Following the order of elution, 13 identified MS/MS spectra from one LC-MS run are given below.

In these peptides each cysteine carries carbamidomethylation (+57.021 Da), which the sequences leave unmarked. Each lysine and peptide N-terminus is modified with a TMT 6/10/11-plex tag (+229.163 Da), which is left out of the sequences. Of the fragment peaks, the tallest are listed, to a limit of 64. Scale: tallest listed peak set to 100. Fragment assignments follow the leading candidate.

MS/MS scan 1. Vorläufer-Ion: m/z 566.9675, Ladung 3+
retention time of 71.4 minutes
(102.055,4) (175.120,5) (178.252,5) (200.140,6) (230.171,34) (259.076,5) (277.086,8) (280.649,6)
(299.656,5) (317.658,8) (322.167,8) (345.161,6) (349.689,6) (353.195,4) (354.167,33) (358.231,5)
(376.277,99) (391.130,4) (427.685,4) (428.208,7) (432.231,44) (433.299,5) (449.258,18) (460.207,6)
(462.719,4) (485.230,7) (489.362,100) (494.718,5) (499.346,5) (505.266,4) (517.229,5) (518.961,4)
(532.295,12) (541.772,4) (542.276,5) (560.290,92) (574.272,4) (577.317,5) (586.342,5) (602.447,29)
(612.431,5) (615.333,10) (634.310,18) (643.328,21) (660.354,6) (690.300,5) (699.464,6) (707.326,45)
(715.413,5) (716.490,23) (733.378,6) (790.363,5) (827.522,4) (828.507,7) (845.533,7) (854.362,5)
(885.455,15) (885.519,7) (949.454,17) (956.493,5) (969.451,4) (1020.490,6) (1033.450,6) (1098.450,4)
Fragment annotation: y1+ (376.277) | y2+ (489.362) | y3+ (602.447) | y4+ (716.490) | y5+ (845.533) | b2+ (432.231) | b3+ (560.290) | b4+ (707.326) | b5+ (854.362) | y4-NH3+ (699.464) | y5-H2O+ (827.522) | y5-NH3+ (828.507) | b3-H2O+ (542.276) | b4-CH4SO+ (643.328) | b4-NH3+ (690.300) | b5-CH4SO+ (790.363) | b7-CH4SO+ (1033.450) | a3+ (532.295) | internal M(+15.99)E-H2O (259.076) | internal M(+15.99)E (277.086) | internal DQM(+15.99) (391.130) | imm(E) (102.055) | intact tag (230.171)
Proposed peptide: SDQM(+15.99)M(+15.99)ENLLK, probability 0.99
Modified residues: oxidation on M4 and oxidation on M5
Calculated monoisotopic mass: 1697.8734 Da
Mass error: +4.3 ppm
Cleavages seen: 8 of 9

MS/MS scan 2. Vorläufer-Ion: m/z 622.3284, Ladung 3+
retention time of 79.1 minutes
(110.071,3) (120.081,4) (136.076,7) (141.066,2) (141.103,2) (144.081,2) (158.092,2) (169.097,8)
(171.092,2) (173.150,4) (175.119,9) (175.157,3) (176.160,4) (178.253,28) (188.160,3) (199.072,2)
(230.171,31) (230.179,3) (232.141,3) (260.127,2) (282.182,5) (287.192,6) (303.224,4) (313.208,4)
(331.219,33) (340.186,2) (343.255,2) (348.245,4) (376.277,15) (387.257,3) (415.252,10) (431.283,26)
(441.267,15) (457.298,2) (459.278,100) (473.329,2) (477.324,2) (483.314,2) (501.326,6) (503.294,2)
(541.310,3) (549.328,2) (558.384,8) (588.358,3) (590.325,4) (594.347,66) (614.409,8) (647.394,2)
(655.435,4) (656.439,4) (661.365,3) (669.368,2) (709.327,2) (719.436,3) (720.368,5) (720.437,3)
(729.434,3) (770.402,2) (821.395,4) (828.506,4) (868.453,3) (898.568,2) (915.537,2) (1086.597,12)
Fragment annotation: y1+ (175.119) | y5+ (503.294) | y6+ (590.325) | y7+ (661.365) | y8+ (821.395) | b1+ (287.192) | b3+ (501.326) | b4+ (614.409) | b6+ (828.506) | b7+ (915.537) | y1-NH3+ (158.092) | b3-H2O+ (483.314) | a3+ (473.329) | intact tag (230.171)
Proposed peptide: GLTIVDSECASGTAVR, probability 0.90
Modified residues: only the fixed ones
Calculated monoisotopic mass: 1863.9563 Da
Mass error: +3.8 ppm
Cleavages seen: 10 of 15

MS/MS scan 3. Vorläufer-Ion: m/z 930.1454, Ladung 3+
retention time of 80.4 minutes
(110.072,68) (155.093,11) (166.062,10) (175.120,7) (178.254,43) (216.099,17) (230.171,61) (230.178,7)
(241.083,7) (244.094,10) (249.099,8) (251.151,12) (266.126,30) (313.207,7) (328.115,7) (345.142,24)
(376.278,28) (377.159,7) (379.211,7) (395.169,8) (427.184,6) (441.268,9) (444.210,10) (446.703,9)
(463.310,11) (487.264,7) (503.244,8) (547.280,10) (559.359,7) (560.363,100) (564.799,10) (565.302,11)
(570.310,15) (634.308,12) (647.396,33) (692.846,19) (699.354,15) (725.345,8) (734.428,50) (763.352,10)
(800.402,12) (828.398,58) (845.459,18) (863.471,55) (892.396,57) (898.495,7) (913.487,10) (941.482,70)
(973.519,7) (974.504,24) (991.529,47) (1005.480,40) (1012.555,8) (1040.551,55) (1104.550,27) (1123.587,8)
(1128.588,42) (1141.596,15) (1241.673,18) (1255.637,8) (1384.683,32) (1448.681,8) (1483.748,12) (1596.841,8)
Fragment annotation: y1+ (376.278) | y2+ (463.310) | y3+ (560.363) | y4+ (647.396) | y5+ (734.428) | y6+ (863.471) | y7+ (991.529) | y8+ (1128.588) | y8++ (564.799) | y9+ (1241.673) | b3+ (634.308) | b4+ (763.352) | b5+ (892.396) | b6+ (1005.480) | b7+ (1104.550) | b10+ (1448.681) | y6-H2O+ (845.459) | y7-H2O+ (973.519) | y7-NH3+ (974.504) | y7-H2O++ (487.264) | b2-CH4SO+ (441.268) | b3-CH4SO+ (570.310) | b4-CH4SO+ (699.354) | b5-CH4SO+ (828.398) | b6-CH4SO+ (941.482) | b7-CH4SO+ (1040.551) | b8-CH4SO+ (1141.596) | b9-CH4SO+ (1255.637) | b10-CH4SO+ (1384.683) | b11-CH4SO+ (1483.748) | b12-CH4SO+ (1596.841) | internal TN (216.099) | internal NE (244.094) | internal IH (251.151) | internal HQ (266.126) | internal TNE (345.142) | internal HQE-H2O (377.159) | internal IHQ (379.211) | internal HQE (395.169) | internal VTNE (444.210) | imm(H) (110.072) | intact tag (230.171) | y8++ 13C (565.302)
Proposed peptide: M(+15.99)QEEELVTNEVIHQESSPSK, probability 0.99
Modified residues: oxidation on M1
Calculated monoisotopic mass: 2787.4002 Da
Mass error: +5.1 ppm
Cleavages seen: 15 of 19

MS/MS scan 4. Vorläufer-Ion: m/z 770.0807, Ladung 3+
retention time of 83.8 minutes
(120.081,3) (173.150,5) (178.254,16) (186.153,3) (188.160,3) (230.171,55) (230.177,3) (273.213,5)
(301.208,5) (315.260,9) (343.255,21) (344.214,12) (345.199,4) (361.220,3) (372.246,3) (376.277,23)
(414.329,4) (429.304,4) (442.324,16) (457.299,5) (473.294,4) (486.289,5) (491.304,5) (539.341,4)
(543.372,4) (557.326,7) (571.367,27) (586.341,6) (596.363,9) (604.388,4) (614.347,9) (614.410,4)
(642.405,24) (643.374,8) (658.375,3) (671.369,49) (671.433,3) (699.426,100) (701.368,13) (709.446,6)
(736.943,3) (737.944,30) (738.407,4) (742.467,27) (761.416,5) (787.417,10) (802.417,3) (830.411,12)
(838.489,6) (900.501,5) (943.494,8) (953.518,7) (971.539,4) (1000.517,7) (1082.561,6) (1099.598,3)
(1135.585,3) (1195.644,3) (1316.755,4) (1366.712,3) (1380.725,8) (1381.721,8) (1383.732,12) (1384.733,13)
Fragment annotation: y1+ (376.277) | y2+ (491.304) | y3+ (604.388) | y11++ (761.416) | b3+ (557.326) | b4+ (658.375) | b5+ (787.417) | b6+ (900.501) | b7+ (971.539) | b8+ (1099.598) | y2-H2O+ (473.294) | imm(F) (120.081) | intact tag (230.171)
Proposed peptide: QAQTELAQFNSEQIDK, probability 0.90
Modified residues: only the fixed ones
Calculated monoisotopic mass: 2307.2112 Da
Mass error: +3.9 ppm
Cleavages seen: 9 of 15

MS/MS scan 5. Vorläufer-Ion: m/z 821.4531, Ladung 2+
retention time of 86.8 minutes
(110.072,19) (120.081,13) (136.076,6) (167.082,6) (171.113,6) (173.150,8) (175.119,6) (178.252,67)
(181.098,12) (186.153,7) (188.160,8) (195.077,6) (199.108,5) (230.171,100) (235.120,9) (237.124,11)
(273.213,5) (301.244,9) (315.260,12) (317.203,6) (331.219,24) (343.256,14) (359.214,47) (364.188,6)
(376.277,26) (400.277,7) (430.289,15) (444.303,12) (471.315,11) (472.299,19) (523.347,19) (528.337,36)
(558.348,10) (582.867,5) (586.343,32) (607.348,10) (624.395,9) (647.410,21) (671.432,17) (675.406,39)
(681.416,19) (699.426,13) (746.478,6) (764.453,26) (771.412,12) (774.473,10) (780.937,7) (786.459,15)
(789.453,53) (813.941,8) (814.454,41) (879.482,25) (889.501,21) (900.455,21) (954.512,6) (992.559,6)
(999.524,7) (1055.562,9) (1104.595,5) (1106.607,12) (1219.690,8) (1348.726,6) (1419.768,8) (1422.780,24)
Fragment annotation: y1+ (376.277) | y2+ (523.347) | y3+ (624.395) | y4+ (681.416) | b1+ (359.214) | b2+ (472.299) | b3+ (586.343) | b4+ (699.426) | b5+ (814.454) | y5-CH4SO+ (764.453) | y6-CH4SO+ (879.482) | y7-CH4SO+ (992.559) | y8-CH4SO+ (1106.607) | y9-CH4SO+ (1219.690) | b7-CH4SO+ (954.512) | b8-CH4SO+ (1055.562) | a1+ (331.219) | a2+ (444.303) | a3+ (558.348) | a4+ (671.432) | a5+ (786.459) | parent-CH4SO++ (789.453) | imm(F) (120.081) | intact tag (230.171)
Proposed peptide: ELNIDM(+15.99)GTFK, probability 0.99
Modified residues: oxidation on M6
Calculated monoisotopic mass: 1640.8849 Da
Mass error: +4.1 ppm
Cleavages seen: 9 of 9
Likely interfering peptide: SLPEDEVVSTAPEGTIACK/3 at m/z 821.10, with b2+ (430.289) | y3+ (607.348) | b5+ (771.412) | b6+ (900.455) | b7+ (999.524) | y8+ (1104.595)

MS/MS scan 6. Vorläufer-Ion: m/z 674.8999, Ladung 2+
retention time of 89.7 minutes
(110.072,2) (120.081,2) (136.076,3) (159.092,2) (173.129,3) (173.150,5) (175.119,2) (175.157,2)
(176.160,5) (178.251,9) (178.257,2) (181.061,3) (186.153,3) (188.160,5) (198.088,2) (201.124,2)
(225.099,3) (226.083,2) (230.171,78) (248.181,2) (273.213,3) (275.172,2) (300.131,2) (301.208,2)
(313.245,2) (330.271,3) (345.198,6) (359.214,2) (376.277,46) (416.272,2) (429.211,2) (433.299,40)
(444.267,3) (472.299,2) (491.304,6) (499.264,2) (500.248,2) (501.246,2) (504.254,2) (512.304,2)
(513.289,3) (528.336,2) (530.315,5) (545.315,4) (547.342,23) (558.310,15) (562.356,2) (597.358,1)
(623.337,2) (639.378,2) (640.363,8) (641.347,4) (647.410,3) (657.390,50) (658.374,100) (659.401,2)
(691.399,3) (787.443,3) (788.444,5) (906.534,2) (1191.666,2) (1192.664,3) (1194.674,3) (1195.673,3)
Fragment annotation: y1+ (376.277) | y2+ (562.356) | y3+ (691.399) | b1+ (345.198) | b2+ (444.267) | b3+ (545.315) | b5+ (787.443) | a2+ (416.272) | imm(W) (159.092) | intact tag (230.171)
Proposed peptide: DVTIEWK, probability 0.90
Modified residues: only the fixed ones
Calculated monoisotopic mass: 1347.7804 Da
Mass error: +3.6 ppm
Cleavages seen: 6 of 6

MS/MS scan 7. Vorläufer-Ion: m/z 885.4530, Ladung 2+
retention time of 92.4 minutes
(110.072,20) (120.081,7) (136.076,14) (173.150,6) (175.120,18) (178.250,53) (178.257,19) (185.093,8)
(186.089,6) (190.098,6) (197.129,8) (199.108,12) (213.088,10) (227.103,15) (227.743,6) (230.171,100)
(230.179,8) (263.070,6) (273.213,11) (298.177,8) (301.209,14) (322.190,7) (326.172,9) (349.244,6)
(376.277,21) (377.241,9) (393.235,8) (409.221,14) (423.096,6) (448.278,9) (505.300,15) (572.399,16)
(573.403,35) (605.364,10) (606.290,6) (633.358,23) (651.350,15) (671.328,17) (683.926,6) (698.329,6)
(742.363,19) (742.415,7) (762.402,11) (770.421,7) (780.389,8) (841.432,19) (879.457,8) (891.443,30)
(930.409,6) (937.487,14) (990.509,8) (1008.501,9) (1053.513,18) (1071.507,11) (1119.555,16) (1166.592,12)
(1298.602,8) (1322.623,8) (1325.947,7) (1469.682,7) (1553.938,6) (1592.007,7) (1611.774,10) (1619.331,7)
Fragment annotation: y1+ (175.120) | y2+ (322.190) | y3+ (409.221) | y5+ (651.350) | y6+ (780.389) | y7+ (879.457) | y8+ (1008.501) | y11+ (1322.623) | y12+ (1469.682) | b1+ (301.209) | b2+ (448.278) | b3+ (505.300) | b4+ (633.358) | b5+ (762.402) | b6+ (891.443) | b7+ (990.509) | b8+ (1119.555) | a1+ (273.213) | a4+ (605.364) | imm(F) (120.081) | intact tag (230.171)
Proposed peptide: AFGQEEVEIESFR, probability 0.99
Modified residues: only the fixed ones
Calculated monoisotopic mass: 1768.8835 Da
Mass error: +4.5 ppm
Cleavages seen: 11 of 12

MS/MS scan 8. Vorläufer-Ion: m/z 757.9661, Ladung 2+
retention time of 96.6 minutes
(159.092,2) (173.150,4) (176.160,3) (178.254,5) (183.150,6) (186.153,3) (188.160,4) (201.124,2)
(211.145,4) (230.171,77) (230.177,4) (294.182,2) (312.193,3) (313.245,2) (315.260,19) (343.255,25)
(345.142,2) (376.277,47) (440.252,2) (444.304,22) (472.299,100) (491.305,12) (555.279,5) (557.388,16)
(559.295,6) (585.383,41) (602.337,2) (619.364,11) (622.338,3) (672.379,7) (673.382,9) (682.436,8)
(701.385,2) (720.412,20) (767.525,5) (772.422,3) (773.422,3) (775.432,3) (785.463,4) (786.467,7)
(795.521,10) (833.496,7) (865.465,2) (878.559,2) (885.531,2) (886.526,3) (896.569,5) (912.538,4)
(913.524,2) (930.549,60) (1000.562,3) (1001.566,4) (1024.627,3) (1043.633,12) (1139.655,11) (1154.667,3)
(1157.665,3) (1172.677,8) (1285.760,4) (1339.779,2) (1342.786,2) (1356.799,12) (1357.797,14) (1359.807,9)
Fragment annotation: y1+ (376.277) | y2+ (491.305) | y3+ (619.364) | y4+ (720.412) | y5+ (833.496) | y6+ (930.549) | y7+ (1043.633) | y8+ (1172.677) | b1+ (343.255) | b2+ (472.299) | b3+ (585.383) | b4+ (682.436) | b5+ (795.521) | b6+ (896.569) | b7+ (1024.627) | b8+ (1139.655) | y3-NH3+ (602.337) | y6-H2O+ (912.538) | y6-NH3+ (913.524) | y8-H2O+ (1154.667) | b6-H2O+ (878.559) | a1+ (315.260) | a2+ (444.304) | a3+ (557.388) | a5+ (767.525) | internal LP-CO (183.150) | internal LP (211.145) | internal PLT-H2O (294.182) | internal PLT (312.193) | internal TQD (345.142) | internal PLTQ (440.252) | internal PLTQD (555.279) | intact tag (230.171)
Proposed peptide: LELPLTQDK, probability 0.99
Modified residues: only the fixed ones
Calculated monoisotopic mass: 1513.9121 Da
Mass error: +3.6 ppm
Cleavages seen: 8 of 8

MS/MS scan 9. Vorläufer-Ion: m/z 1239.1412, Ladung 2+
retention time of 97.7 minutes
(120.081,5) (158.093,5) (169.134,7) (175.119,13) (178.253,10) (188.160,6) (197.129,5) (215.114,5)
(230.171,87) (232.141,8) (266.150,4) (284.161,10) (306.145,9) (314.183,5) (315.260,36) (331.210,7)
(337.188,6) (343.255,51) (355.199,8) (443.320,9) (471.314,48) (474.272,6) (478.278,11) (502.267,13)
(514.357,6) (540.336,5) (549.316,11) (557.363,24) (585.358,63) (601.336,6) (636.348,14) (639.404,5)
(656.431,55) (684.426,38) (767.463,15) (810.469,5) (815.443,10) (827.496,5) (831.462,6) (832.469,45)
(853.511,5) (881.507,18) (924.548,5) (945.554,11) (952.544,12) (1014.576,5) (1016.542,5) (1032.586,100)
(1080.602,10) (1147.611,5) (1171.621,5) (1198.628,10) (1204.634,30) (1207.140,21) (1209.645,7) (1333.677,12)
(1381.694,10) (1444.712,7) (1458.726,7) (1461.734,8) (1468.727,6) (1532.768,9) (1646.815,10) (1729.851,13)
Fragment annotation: y1+ (175.119) | y2+ (232.141) | y3+ (331.210) | y4+ (478.278) | y5+ (549.316) | y6+ (636.348) | y8+ (832.469) | y9+ (945.554) | y10+ (1032.586) | y11+ (1147.611) | y12+ (1204.634) | y13+ (1333.677) | y14+ (1461.734) | y15+ (1532.768) | y16+ (1646.815) | b1+ (343.255) | b2+ (471.314) | b3+ (585.358) | b4+ (684.426) | b5+ (831.462) | b7+ (1016.542) | y1-NH3+ (158.093) | y2-NH3+ (215.114) | y3-NH3+ (314.183) | y8-NH3+ (815.443) | y10-H2O+ (1014.576) | y14-NH3+ (1444.712) | y17-CH4SO+ (1729.851) | b5-CH4SO+ (767.463) | b6-CH4SO+ (881.507) | b7-CH4SO+ (952.544) | b8-CH4SO+ (1080.602) | b9-CH4SO+ (1209.645) | b11-CH4SO+ (1381.694) | b12-CH4SO+ (1468.727) | a1+ (315.260) | a2+ (443.320) | a3+ (557.363) | a4+ (656.431) | parent-CH4SO++ (1207.140) | internal PV-CO (169.134) | internal PV (197.129) | internal PVS-H2O (266.150) | internal PVS (284.161) | internal SAF (306.145) | internal PVSA (355.199) | internal PVSAF (502.267) | internal PVSAFV (601.336) | imm(F) (120.081) | intact tag (230.171)
Proposed peptide: IQNVM(+15.99)NAQEGDSLPVSAFVGR, probability 0.99
Modified residues: oxidation on M5
Calculated monoisotopic mass: 2476.2583 Da
Mass error: +3.8 ppm
Cleavages seen: 19 of 20

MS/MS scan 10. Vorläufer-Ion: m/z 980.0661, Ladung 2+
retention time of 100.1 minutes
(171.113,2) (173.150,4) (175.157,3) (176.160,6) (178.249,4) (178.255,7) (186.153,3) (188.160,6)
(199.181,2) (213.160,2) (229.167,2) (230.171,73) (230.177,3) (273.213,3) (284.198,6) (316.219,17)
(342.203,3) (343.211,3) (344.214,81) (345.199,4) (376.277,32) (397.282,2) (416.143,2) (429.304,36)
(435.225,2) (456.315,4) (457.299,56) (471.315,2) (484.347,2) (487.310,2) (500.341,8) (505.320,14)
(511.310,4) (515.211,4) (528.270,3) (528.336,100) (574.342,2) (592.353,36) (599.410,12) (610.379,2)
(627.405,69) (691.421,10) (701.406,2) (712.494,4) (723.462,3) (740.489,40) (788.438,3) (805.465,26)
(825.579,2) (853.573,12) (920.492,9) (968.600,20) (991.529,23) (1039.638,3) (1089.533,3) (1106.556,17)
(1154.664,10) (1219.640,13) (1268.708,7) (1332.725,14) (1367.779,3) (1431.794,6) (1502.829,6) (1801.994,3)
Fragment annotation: y1+ (376.277) | y2+ (505.320) | y3+ (592.353) | y4+ (691.421) | y5+ (805.465) | y6+ (920.492) | y7+ (991.529) | y8+ (1106.556) | y9+ (1219.640) | y10+ (1332.725) | y11+ (1431.794) | y12+ (1502.829) | b1+ (344.214) | b2+ (457.299) | b3+ (528.336) | b4+ (627.405) | b5+ (740.489) | b6+ (853.573) | b7+ (968.600) | b8+ (1039.638) | b9+ (1154.664) | b10+ (1268.708) | b11+ (1367.779) | y2-H2O+ (487.310) | y3-H2O+ (574.342) | y5-NH3+ (788.438) | y8-NH3+ (1089.533) | b3-NH3+ (511.310) | b4-NH3+ (610.379) | b5-NH3+ (723.462) | a1+ (316.219) | a2+ (429.304) | a3+ (500.341) | a4+ (599.410) | a5+ (712.494) | a6+ (825.579) | internal AV (171.113) | internal VL (213.160) | internal IAV (284.198) | internal LID (342.203) | internal IAVL (397.282) | internal DADN (416.143) | intact tag (230.171)
Proposed peptide: NIAVLIDADNVSEK, probability 0.99
Modified residues: only the fixed ones
Calculated monoisotopic mass: 1958.1090 Da
Mass error: +4.4 ppm
Cleavages seen: 13 of 13

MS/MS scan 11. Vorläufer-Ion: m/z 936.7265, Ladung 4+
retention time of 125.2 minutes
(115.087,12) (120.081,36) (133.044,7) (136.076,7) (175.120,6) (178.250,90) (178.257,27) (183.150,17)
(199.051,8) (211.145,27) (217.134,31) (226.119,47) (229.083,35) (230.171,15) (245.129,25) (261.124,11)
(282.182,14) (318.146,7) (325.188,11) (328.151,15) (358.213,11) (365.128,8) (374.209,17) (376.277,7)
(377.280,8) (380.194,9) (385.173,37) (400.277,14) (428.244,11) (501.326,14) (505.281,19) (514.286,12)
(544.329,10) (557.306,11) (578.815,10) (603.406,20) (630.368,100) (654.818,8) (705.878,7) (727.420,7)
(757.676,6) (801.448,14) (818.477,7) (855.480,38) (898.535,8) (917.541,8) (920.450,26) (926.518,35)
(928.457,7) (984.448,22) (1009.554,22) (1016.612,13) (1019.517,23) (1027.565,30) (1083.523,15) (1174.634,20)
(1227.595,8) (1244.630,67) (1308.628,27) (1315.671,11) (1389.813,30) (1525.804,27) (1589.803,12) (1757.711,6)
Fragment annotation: y1+ (175.120) | y8+ (984.448) | y9+ (1083.523) | y11+ (1308.628) | y11++ (654.818) | y14+ (1589.803) | b2+ (400.277) | b3+ (501.326) | b4+ (630.368) | b5+ (727.420) | b6+ (855.480) | b7+ (926.518) | b8+ (1027.565) | b9+ (1174.634) | y5-CH4SO+ (557.306) | y8-CH4SO+ (920.450) | y9-CH4SO+ (1019.517) | y12-CH4SO+ (1315.671) | y14-CH4SO+ (1525.804) | b8-H2O+ (1009.554) | b10-NH3+ (1244.630) | internal GAP (226.119) | internal PLA (282.182) | internal PQV (325.188) | internal TEP (328.151) | internal PFL (358.213) | internal CFG (365.128) | imm(F) (120.081) | imm(C(cam)) (133.044) | imm(Y) (136.076) | intact tag (230.171)
Proposed peptide: GITEPQATFSTCFGAPFLPLAPQVYAEM(+15.99)LGER, probability 0.90
Modified residues: oxidation on M28
Calculated monoisotopic mass: 3742.8578 Da
Mass error: +5.1 ppm
Cleavages seen: 13 of 31

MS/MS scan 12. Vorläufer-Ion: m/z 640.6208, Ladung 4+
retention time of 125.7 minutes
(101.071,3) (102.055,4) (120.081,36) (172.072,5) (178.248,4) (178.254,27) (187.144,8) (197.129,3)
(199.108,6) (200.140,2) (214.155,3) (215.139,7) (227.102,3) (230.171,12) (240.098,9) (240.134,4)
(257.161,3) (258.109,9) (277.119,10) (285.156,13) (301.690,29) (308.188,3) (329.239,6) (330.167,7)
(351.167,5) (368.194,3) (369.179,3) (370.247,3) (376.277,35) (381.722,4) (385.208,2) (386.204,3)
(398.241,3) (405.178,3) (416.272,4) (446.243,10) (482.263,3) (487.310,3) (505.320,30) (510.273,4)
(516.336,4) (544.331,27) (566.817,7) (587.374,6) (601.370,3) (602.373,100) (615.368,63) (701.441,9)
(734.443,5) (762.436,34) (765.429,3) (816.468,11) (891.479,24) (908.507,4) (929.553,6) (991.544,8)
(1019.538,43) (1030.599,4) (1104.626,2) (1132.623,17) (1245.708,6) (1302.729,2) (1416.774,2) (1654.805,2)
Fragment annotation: y1+ (376.277) | y2+ (505.320) | y3+ (602.373) | y3++ (301.690) | y4+ (701.441) | y5+ (816.468) | y6+ (929.553) | y7+ (1030.599) | b1+ (329.239) | b2+ (416.272) | b3+ (544.331) | b4+ (615.368) | b5+ (762.436) | b6+ (891.479) | b7+ (1019.538) | b8+ (1132.623) | b9+ (1245.708) | b10+ (1302.729) | b11+ (1416.774) | y2-H2O+ (487.310) | a3+ (516.336) | a4+ (587.374) | a5+ (734.443) | a7+ (991.544) | a8+ (1104.626) | internal GN (172.072) | internal IT-CO (187.144) | internal VP (197.129) | internal PE-CO (199.108) | internal IT (215.139) | internal PE (227.102) | internal EQ-H2O (240.098) | internal EQ (258.109) | internal FE (277.119) | internal IGN (285.156) | internal TLD (330.167) | internal GNIT (386.204) | internal IIGN (398.241) | internal FEQ (405.178) | imm(Q) (101.071) | imm(E) (102.055) | imm(F) (120.081) | intact tag (230.171)
Proposed peptide: VSQAFEQIIGNITLDVPEK, probability 0.99
Modified residues: only the fixed ones
Calculated monoisotopic mass: 2558.4361 Da
Mass error: +7.0 ppm
Cleavages seen: 18 of 18

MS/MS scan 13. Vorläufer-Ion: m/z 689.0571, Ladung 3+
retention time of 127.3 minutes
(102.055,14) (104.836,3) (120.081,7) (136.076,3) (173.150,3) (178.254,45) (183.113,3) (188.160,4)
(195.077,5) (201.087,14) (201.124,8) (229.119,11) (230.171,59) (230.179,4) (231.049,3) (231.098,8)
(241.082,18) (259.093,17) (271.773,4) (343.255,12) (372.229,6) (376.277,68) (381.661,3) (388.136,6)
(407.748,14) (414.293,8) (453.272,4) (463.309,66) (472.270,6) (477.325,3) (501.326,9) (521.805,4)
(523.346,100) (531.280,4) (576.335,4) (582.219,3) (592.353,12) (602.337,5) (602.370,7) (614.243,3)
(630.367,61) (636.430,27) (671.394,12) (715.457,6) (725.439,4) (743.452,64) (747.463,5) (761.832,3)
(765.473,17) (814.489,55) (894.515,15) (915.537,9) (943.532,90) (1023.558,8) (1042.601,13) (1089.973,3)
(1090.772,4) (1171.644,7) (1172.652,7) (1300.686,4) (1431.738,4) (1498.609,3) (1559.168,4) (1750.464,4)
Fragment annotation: y1+ (376.277) | y2+ (523.346) | y3+ (636.430) | y4+ (765.473) | y5+ (894.515) | y6+ (1023.558) | b1+ (343.255) | b2+ (414.293) | b3+ (501.326) | b4+ (630.367) | b5+ (743.452) | b6+ (814.489) | b7+ (943.532) | b8+ (1042.601) | b9+ (1171.644) | b10+ (1300.686) | y4-H2O+ (747.463) | b5-H2O+ (725.439) | a4+ (602.370) | a5+ (715.457) | a7+ (915.537) | internal AE (201.087) | internal EV-CO (201.124) | internal EV (229.119) | internal EE-CO (231.098) | internal EE-H2O (241.082) | internal EE (259.093) | internal EEE (388.136) | imm(E) (102.055) | imm(F) (120.081) | intact tag (230.171) | b9+ 13C (1172.652)
Proposed peptide: LASELAEVEEEIFK, probability 0.99
Modified residues: only the fixed ones
Calculated monoisotopic mass: 2064.1396 Da
Mass error: +4.8 ppm
Cleavages seen: 13 of 13

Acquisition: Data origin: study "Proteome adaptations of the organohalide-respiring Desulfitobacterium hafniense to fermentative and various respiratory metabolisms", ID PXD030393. Organism: Desulfitobacterium hafniense DCB-2. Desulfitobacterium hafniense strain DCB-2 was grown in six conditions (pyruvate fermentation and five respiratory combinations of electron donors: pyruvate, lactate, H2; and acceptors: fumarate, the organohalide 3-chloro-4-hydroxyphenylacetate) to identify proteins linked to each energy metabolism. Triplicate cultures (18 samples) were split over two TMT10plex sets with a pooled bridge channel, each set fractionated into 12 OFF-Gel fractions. Recorded for this sample: strain: DCB-2; material: cells; extract: OFF-Gel peptide fraction; fraction: 01. The proteins were cleaved with trypsin. These are HCD spectra acquired on Orbitrap Fusion Lumos.